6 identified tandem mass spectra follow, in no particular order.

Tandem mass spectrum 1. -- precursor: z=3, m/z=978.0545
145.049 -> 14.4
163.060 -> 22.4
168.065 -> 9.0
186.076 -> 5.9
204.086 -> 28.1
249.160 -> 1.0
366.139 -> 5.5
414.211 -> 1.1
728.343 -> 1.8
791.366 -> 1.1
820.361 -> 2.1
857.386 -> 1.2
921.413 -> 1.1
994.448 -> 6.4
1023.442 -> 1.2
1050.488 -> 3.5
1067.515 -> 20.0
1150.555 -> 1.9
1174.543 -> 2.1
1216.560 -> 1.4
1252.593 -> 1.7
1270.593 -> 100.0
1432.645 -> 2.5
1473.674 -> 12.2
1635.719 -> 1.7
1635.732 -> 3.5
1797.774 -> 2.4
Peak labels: [(1270.593, "Y1"), (204.086, "HexNAc"), (1067.515, "Y0"), (1473.674, "Y2"), (168.065, "HexNAc-2H2O"), (186.076, "HexNAc-H2O"), (366.139, "HexHexNAc"), (1635.732, "Y3"), (1797.774, "Y4"), (820.361, "b6"), (791.366, "y6"), (921.413, "b7"), (414.211, "b3"), (249.160, "a2")]
First choice: YIHEN(HexNAc2Hex9)YTK, highly likely, 90%
Elemental formula: C119H186N14O70 | Intensity explained: 76%

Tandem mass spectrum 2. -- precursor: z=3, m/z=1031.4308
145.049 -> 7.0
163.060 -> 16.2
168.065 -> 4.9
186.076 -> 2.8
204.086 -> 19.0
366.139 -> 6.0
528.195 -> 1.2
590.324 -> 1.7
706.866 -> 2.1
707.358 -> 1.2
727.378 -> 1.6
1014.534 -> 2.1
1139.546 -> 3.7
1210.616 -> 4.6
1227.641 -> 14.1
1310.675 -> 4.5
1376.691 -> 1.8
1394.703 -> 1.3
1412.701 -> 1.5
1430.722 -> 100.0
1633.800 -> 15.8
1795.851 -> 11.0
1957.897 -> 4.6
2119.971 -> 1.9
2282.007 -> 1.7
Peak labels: [(1430.722, "Y1"), (204.086, "HexNAc"), (1633.800, "Y2"), (1227.641, "Y0"), (1795.851, "Y3"), (366.139, "HexHexNAc"), (168.065, "HexNAc-2H2O"), (1957.897, "Y4"), (186.076, "HexNAc-H2O"), (1014.534, "y9"), (2119.971, "Y5"), (590.324, "y5"), (727.378, "y6"), (528.195, "Hex2HexNAc"), (707.358, "b7-H2O")]
First choice: VN(HexNAc2Hex9)SSLHSQISR, highly likely, 90%
Elemental formula: C120H202N20O73 | Intensity explained: 81%

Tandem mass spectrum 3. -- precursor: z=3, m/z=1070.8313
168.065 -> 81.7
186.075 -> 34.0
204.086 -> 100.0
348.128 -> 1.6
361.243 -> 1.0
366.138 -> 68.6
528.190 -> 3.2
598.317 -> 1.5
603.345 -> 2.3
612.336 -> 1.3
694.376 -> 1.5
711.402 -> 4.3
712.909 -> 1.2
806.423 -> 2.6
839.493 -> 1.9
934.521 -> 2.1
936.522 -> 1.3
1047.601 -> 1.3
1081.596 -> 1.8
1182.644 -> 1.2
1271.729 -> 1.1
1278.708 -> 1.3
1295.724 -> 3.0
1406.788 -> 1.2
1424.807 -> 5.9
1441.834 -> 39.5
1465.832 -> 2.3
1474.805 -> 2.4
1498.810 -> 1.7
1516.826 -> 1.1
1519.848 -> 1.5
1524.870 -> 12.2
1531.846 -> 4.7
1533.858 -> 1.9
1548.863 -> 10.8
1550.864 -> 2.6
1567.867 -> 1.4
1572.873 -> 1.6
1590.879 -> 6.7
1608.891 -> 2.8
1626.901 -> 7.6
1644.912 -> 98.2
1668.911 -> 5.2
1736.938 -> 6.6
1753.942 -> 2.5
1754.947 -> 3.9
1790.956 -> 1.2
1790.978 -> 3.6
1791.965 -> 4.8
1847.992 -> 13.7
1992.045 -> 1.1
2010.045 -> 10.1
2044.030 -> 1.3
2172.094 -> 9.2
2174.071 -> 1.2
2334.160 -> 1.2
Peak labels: [(204.086, "HexNAc"), (1644.912, "Y1"), (168.065, "HexNAc-2H2O"), (366.138, "HexHexNAc"), (1441.834, "Y0"), (186.075, "HexNAc-H2O"), (1847.992, "Y2"), (2010.045, "Y3"), (2172.094, "Y4"), (711.402, "b7"), (1790.978, "Y1+Fuc"), (528.190, "Hex2HexNAc"), (1295.724, "b12"), (603.345, "y5"), (839.493, "b8"), (1081.596, "b10"), (598.317, "b6"), (694.376, "b7-NH3"), (1278.708, "b12-NH3"), (1182.644, "b11"), (2334.160, "Y5"), (1271.729, "y11"), (361.243, "y3")]
First choice: VAGQELLKN(HexNAc4Hex5Fuc1)QTLK, highly likely, 90%
Elemental formula: C131H224N22O69 | Intensity explained: 82% | Source protein: Intercellular adhesion molecule 1 (ICAM1, Q9ERF7) | Position in protein: 373-385 | Species: Cricetulus griseus

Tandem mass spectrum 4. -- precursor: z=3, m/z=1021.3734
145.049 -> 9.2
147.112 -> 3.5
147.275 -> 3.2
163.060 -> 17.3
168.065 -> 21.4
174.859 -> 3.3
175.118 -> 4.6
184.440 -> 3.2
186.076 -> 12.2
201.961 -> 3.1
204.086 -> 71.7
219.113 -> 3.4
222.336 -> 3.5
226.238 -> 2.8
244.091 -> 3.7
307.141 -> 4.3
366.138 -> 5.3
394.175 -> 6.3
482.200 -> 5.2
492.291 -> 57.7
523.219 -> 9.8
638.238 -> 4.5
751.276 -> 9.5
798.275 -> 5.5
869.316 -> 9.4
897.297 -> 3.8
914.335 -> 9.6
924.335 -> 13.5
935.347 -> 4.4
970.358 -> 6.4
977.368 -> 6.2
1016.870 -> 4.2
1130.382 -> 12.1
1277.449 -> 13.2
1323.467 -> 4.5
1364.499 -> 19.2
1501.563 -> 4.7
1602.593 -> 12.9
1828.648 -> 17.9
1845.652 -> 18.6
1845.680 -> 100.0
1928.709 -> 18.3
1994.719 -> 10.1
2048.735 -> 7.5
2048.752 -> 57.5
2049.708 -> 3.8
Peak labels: [(1845.680, "Y0"), (204.086, "HexNAc"), (2048.752, "Y1"), (168.065, "HexNAc-2H2O"), (1364.499, "y11"), (1277.449, "y10"), (1602.593, "y13"), (186.076, "HexNAc-H2O"), (1130.382, "y9"), (523.219, "y4"), (751.276, "y12 2+"), (869.316, "y7"), (970.358, "y8"), (394.175, "y3"), (977.368, "b8"), (798.275, "y6"), (366.138, "HexHexNAc"), (482.200, "b4"), (1501.563, "y12"), (1323.467, "b11"), (638.238, "y5"), (307.141, "y2"), (244.091, "b2"), (147.112, "y1")]
First choice: N(HexNAc2Hex5)ETHSFC(cam)TAC(cam)DESC(cam)K, highly likely, 90%
Elemental formula: C117H184N24O65S3 | Intensity explained: 65%

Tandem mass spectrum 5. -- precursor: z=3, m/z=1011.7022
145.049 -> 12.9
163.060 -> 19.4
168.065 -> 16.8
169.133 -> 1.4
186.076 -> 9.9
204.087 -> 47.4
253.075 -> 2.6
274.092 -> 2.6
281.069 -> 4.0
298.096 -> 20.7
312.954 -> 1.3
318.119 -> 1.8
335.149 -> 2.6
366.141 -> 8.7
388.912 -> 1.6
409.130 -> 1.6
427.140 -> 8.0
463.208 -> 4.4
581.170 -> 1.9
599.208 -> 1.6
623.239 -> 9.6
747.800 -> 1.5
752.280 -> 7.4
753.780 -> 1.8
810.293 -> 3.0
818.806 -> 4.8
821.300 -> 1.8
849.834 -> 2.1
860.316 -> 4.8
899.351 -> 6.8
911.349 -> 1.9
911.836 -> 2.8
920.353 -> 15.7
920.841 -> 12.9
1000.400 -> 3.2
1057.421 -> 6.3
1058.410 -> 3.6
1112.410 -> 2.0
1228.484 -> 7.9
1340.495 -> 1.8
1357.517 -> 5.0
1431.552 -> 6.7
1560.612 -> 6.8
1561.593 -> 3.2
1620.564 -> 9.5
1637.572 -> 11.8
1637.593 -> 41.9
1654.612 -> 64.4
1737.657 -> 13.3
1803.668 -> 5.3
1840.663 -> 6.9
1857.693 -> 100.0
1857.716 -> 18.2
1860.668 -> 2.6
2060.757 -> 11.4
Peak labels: [(1857.693, "Y1"), (1654.612, "Y0"), (204.087, "HexNAc"), (298.096, "b2"), (168.065, "HexNAc-2H2O"), (186.076, "HexNAc-H2O"), (623.239, "y5"), (366.141, "HexHexNAc"), (427.140, "b3"), (1228.484, "y11"), (752.280, "y6"), (899.351, "y7"), (1057.421, "y9"), (1357.517, "y12"), (463.208, "y4"), (1000.400, "y8"), (335.149, "y2"), (1340.495, "y12-NH3"), (318.119, "y2-NH3"), (409.130, "b3-H2O"), (747.800, "y13 2+")]
First choice: C(cam)HEGN(HexNAc2Hex6)GTFEC(cam)GAC(cam)R, highly likely, 90%
Elemental formula: C115H181N25O64S3 | Intensity explained: 58% | Source protein: Integrin beta (Itgb1, G3HZ55) | Position in protein: 477-490 | Species: Cricetulus griseus

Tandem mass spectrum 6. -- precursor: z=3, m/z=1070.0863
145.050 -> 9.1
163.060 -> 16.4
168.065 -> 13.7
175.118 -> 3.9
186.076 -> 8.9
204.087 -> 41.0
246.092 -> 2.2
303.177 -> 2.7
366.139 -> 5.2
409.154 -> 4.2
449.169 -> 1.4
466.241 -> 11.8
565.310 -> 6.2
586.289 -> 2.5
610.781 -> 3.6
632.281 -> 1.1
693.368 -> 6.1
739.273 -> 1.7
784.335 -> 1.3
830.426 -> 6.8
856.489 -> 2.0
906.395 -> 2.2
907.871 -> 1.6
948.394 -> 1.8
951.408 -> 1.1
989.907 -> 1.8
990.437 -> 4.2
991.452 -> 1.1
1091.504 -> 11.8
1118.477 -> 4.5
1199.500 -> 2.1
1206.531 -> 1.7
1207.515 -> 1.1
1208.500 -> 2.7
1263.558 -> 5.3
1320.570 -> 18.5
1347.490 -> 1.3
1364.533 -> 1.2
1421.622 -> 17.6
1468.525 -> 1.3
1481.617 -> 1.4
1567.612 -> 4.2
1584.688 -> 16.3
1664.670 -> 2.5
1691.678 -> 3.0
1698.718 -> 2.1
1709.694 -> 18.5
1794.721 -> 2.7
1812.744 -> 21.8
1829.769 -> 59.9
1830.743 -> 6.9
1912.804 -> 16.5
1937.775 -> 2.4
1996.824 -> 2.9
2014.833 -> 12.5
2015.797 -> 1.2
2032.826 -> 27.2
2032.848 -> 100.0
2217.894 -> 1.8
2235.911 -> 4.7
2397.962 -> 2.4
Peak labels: [(2032.848, "Y1"), (1829.769, "Y0"), (204.087, "HexNAc"), (1320.570, "y11"), (1421.622, "y12"), (1584.688, "y13"), (168.065, "HexNAc-2H2O"), (1091.504, "y8"), (466.241, "y3"), (186.076, "HexNAc-H2O"), (830.426, "y6"), (565.310, "y4"), (693.368, "y5"), (1263.558, "y10"), (366.139, "HexHexNAc"), (2235.911, "Y2"), (1118.477, "Y2 2+"), (409.154, "b3"), (175.118, "y1"), (303.177, "y2"), (2397.962, "Y3"), (246.092, "b2"), (1698.718, "y14"), (1199.500, "Y3 2+"), (1206.531, "y9"), (739.273, "b7"), (784.335, "y13-NH3 2+"), (1364.533, "b12"), (632.281, "y10 2+")]
First choice: MN(HexNAc2Hex6)YTGGDTC(cam)HQVYQR, highly likely, 90%
Elemental formula: C127H198N26O66S2 | Intensity explained: 67%

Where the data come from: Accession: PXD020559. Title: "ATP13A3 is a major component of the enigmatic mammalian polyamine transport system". Organism: Cricetulus griseus. Digestion protease: trypsin. Data acquired on Q Exactive HF. Fragments with a clear isotope pattern were recalculated as singly charged ions.